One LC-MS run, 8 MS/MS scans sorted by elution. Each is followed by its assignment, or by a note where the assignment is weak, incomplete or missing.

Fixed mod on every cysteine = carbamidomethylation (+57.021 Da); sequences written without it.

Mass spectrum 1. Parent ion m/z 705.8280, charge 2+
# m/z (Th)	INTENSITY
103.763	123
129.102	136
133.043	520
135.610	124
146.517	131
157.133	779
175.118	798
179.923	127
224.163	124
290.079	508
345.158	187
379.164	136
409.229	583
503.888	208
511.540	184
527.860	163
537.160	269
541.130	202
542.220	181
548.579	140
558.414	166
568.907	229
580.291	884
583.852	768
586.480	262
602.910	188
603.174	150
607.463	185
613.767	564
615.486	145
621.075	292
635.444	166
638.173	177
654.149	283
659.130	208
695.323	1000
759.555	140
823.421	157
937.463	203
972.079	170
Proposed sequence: AICENKN(deam)GNPHR
Confidence in the match: 0.98
Peak assignments:
- imm C(cam), 133.043
- a2+, 157.133
- y1+, 175.118
- internal CE, 290.079
- b3+, 345.158
- y3+, 409.229
- y5+, 580.291
- y10++, 613.767
- y6+, 695.323
- y7+, 823.421
- y8+, 937.463

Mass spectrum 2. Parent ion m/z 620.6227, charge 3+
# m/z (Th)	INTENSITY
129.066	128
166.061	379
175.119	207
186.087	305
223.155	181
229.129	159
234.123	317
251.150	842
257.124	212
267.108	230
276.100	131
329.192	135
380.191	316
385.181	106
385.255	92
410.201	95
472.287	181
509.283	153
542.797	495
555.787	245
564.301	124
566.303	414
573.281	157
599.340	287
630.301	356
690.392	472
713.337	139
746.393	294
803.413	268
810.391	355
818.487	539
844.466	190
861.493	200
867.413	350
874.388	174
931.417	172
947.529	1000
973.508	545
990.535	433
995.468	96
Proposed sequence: AGGAQLGVM(ox)QGPM(ox)GPM(ox)GPR
Confidence in the match: 0.30
Next best: AGGAQLGVM(ox)QGPM(ox)GP(ox)MGPR, probability 0.15; AGGAQLGVM(ox)QGP(ox)MGPM(ox)GPR, probability 0.15; AGGAQLGVM(ox)QGP(ox)MGP(ox)MGPR, probability 0.10; none of these, probability 0.30
Peak assignments, assuming the first:
- b2+, 129.066
- y1+, 175.119
- b3+, 186.087
- a4+, 229.129
- b4+, 257.124
- y3+, 329.192
- b5+, 385.181
- y5-CH4SO+, 509.283
- y6-CH4SO+, 566.303
- y5+, 573.281
- y6+, 630.301
- y7-CH4SO+, 713.337
- y8-CH4SO+, 810.391
- y9-CH4SO+, 867.413
- y8+, 874.388
- y9+, 931.417
- y10-CH4SO+, 995.468

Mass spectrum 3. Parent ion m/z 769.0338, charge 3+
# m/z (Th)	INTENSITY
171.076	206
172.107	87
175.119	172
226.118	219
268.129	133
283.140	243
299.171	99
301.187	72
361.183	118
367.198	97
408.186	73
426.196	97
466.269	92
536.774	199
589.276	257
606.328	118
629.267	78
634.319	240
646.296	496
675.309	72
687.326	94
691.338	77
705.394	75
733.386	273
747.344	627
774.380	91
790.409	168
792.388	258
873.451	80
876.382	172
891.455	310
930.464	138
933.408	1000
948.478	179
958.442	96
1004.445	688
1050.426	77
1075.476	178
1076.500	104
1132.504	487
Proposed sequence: TGPP(ox)GPP(ox)GVVGPQGAAGETGPMGER
Confidence in the match: 0.65
Next best: none of these, probability 0.35
Peak assignments:
- internal P(ox)G, 171.076
- y1+, 175.119
- internal PQ, 226.118
- internal GPP(ox), 268.129
- internal GPQ, 283.140
- y3+, 361.183
- internal PP(ox)GV, 367.198
- b5-H2O+, 408.186
- b5+, 426.196
- internal PP(ox)GVV, 466.269
- y5+, 589.276
- y6-NH3+, 629.267
- y6+, 646.296
- b8-H2O+, 675.309
- y7+, 747.344
- b9-H2O+, 774.380
- b9+, 792.388
- b10-H2O+, 873.451
- y8+, 876.382
- b10+, 891.455
- b11-H2O+, 930.464
- y9+, 933.408
- b11+, 948.478
- y10+, 1004.445
- y11+, 1075.476
- y12+, 1132.504

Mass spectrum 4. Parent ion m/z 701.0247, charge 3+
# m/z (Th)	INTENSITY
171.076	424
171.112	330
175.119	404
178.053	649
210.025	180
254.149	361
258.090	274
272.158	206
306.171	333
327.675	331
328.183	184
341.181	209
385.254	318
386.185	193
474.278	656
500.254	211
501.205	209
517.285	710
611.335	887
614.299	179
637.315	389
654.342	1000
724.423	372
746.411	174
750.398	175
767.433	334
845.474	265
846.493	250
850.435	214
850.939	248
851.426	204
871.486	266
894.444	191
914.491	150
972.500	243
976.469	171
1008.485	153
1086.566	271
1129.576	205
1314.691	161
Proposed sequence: no peptide assigned

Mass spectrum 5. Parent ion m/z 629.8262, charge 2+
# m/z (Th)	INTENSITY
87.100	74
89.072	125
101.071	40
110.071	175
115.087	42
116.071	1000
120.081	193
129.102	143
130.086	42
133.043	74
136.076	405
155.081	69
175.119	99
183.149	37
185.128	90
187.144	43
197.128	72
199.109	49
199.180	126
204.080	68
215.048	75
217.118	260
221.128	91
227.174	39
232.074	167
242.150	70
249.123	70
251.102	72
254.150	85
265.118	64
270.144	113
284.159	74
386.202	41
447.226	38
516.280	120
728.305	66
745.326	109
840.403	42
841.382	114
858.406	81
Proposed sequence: ACLQNSAIIATP
Confidence in the match: 0.90
Peak assignments:
- imm Q, 101.071
- y1+, 116.071
- imm C(cam), 133.043
- internal AI, 185.128
- y2-H2O+, 199.109
- internal II-CO, 199.180
- a2+, 204.080
- y2+, 217.118
- internal II, 227.174
- b2+, 232.074
- internal LQ, 242.150
- y3-H2O+, 270.144
- internal NSAI, 386.202
- b7-NH3+, 728.305
- b7+, 745.326
- b8-H2O+, 840.403
- b8-NH3+, 841.382
- b8+, 858.406

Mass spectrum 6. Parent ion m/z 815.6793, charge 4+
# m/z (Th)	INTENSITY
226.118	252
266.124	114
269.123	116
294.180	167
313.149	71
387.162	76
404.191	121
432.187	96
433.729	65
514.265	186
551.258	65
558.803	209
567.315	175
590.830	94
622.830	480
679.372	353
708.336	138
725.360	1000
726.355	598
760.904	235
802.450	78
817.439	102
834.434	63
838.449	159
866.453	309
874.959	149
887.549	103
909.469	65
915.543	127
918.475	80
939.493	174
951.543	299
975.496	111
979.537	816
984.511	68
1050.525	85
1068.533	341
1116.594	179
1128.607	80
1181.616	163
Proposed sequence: MP(ox)PRVPTAIHQLYLDSNKIETIPNGYFK picked at isotope +1
Confidence in the match: 0.25
Next best: MPP(ox)RVPTAIHQLYLDSNKIETIPNGYFK picked at isotope +1, probability 0.25; MPPRVP(ox)TAIHQLYLDSNKIETIPNGYFK picked at isotope +1, probability 0.25; M(ox)PPRVPTAIHQLYLDSNKIETIPNGYFK picked at isotope +1, probability 0.25
Peak assignments, assuming the first:
- internal HQ, 266.124
- internal PNG, 269.123
- y2+, 294.180
- internal PNGY, 432.187
- b8++, 433.729
- y4+, 514.265
- b10++, 558.803
- b11++, 622.830
- b12++, 679.372
- y6-NH3+, 708.336
- y6+, 725.360
- b13++, 760.904
- b14++, 817.439
- y7+, 838.449
- b8+, 866.453
- b15++, 874.959
- b16-H2O++, 909.469
- b16++, 918.475
- y8+, 939.493
- a9+, 951.543
- b17++, 975.496
- b9+, 979.537
- y9-H2O+, 1050.525
- y9+, 1068.533
- b10+, 1116.594
- y10+, 1181.616

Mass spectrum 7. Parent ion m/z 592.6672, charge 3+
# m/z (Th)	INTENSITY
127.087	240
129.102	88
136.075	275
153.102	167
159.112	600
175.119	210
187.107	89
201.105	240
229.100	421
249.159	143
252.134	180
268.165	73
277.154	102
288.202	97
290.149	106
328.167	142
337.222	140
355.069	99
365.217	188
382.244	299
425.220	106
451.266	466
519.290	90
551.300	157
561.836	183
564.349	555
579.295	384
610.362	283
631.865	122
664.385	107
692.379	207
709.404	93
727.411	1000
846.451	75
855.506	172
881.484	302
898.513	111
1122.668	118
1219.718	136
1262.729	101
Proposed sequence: no peptide assigned

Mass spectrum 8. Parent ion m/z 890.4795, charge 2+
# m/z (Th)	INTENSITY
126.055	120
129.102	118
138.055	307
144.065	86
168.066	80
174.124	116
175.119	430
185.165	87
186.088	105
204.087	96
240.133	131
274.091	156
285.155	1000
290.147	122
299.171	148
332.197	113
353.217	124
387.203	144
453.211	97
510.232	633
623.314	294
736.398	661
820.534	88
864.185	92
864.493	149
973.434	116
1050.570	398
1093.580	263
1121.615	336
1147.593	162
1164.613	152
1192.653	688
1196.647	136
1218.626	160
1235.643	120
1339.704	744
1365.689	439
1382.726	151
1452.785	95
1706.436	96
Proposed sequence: no reliable match

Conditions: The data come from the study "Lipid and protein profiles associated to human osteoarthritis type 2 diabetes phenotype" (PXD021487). The sample was taken from Homo sapiens. Conditions of this sample: material: cartilage tissue; clinical group: osteoarthritis; extract: tryptic peptide digest. Proteolytic enzyme: trypsin. Fragmentation: HCD; instrument: Q Exactive.